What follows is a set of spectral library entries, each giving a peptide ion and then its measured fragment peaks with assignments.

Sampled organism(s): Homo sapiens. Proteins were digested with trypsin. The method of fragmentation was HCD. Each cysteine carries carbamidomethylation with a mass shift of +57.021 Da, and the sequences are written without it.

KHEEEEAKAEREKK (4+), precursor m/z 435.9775
110.071, 19 imm. H
129.102, 100 y1-H2O
130.086, 13 y1-NH3
147.113, 14 y1
166.061, 4
175.119, 6
195.076, 4
200.139, 5 int(AK)
231.097, 7 int(EE-CO)
231.124, 12
239.114, 3 int(HE-CO)
241.082, 12 int(EE-H2O)
249.134, 8 b2-NH3
257.197, 3 y2-H2O
259.092, 6 int(EE)
266.162, 5 b2
267.108, 11 int(HE)
275.208, 4 y2
320.525, 8 y8^3
370.124, 4
371.713, 7 y6-H2O^2
372.208, 4 y6-NH3^2
377.192, 5 b3-H2O
378.141, 6 int(HEE-H2O)
380.719, 11 y6^2
396.152, 8 int(HEE)
399.451, 5
404.205, 6
431.720, 4 prec-NH3^4
431.972, 4 prec-NH3^4 iso1
444.766, 7 y7^2
480.285, 17 y8^2
486.580, 4
486.913, 5
495.571, 5
507.219, 3 b4-NH3
522.751, 9
525.193, 8 int(HEEE)
526.262, 4
526.592, 4
532.260, 5 b13^3
532.598, 11
535.800, 6 y9-H2O^2
538.269, 18 y13^3
544.806, 8 y9^2
560.352, 5 y4
595.806, 5
600.322, 5 y10-H2O^2
609.326, 5 y10^2
614.326, 11
632.336, 8
654.237, 9
656.311, 4
665.319, 5
673.851, 4 y11^2
689.391, 8 y5
725.276, 5
733.847, 6 b12^2
738.371, 5 y12^2
742.420, 10 y6-H2O
742.853, 7
743.405, 8 y6-NH3
760.430, 27 y6
888.530, 4 y7
Reliability: confident, 99%

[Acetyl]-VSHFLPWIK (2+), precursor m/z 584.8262
110.071, 80 imm. H
114.091, 95 a1
120.080, 19 imm. F
129.102, 30 y1-H2O
130.065, 20
130.086, 36 y1-NH3
136.076, 7
147.113, 100 y1
154.669, 7
155.118, 9
159.091, 49 imm. W
183.113, 16
193.096, 11
197.017, 7
201.121, 28 a2
202.886, 8
211.106, 28 b2-H2O
225.098, 14 int(SH)
229.119, 18 b2
233.060, 8
239.600, 8
256.144, 12 int(PW-CO)
260.196, 44 y2
284.140, 27 int(PW)
285.138, 9
345.625, 7
348.165, 31 b3-H2O
366.176, 48 b3
372.171, 11
397.226, 20 int(LPW)
398.221, 9 int(HFL)
438.933, 8
439.702, 8
441.241, 14
446.279, 9 y3
470.772, 87 y7^2
485.251, 12 a4
495.239, 23 b4-H2O
513.246, 55 b4
514.290, 43 y8^2
526.294, 13
543.329, 87 y4
568.288, 12
575.822, 37 prec-H2O^2
599.208, 9
608.329, 25
626.327, 98 b5
656.413, 37 y5
681.363, 13
693.566, 8
723.398, 19
768.385, 12
794.458, 13
801.028, 9
803.478, 60 y6
863.278, 8
868.385, 8
881.492, 13
889.553, 8
909.458, 45 b7
926.411, 9
940.539, 54 y7
1027.569, 30 y8
1179.460, 8
Reliability: confident, 99%

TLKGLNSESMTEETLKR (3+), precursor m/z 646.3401
129.102, 77
141.102, 5
143.118, 13 int(GL-CO)
171.112, 6 int(GL)
175.119, 40 y1
187.144, 100 a2
191.085, 5
199.071, 5 int(SE-H2O)
202.082, 6 int(NS)
203.102, 7 int(TE-CO)
215.138, 16 b2
217.081, 6 int(SE)
231.097, 7 int(TE)
242.185, 6 int(LK)
285.155, 6 int(GLN)
303.213, 13 y2
314.691, 6 y5-H2O^2
360.139, 5 int(TEE)
379.213, 7 y6-H2O^2
388.218, 5 y6^2
396.224, 5
400.254, 6 b4
416.297, 15 y3
422.231, 5 b8^2
438.742, 15 y7^2
456.739, 5 b9-H2O^2
482.271, 4
500.282, 6
504.262, 6 y8^2
513.338, 7 b5
517.344, 40 y4
547.778, 10 y9^2
568.956, 5
569.288, 6
574.959, 8 y15^3
612.294, 5 y10^2
627.381, 7 b6
628.377, 7 y5-H2O
629.325, 8
655.816, 5 y11^2
696.403, 5 b7-H2O
698.346, 6
712.834, 7 y12^2
714.413, 10 b7
716.355, 16
757.421, 7 y6-H2O
775.429, 63 y6
797.888, 11 y14^2
832.451, 5
843.456, 9 b8
847.395, 7
852.933, 7 y15-H2O^2
853.428, 10 y15-NH3^2
858.468, 8 y7-H2O
861.936, 35 y15^2
876.477, 92 y7
912.478, 10 b9-H2O
930.490, 15 b9
1007.517, 28 y8
1076.537, 7 y9-H2O
1094.549, 46 y9
1223.590, 12 y10
1310.621, 10 y11
1424.670, 5 y12
Reliability: confident, 99%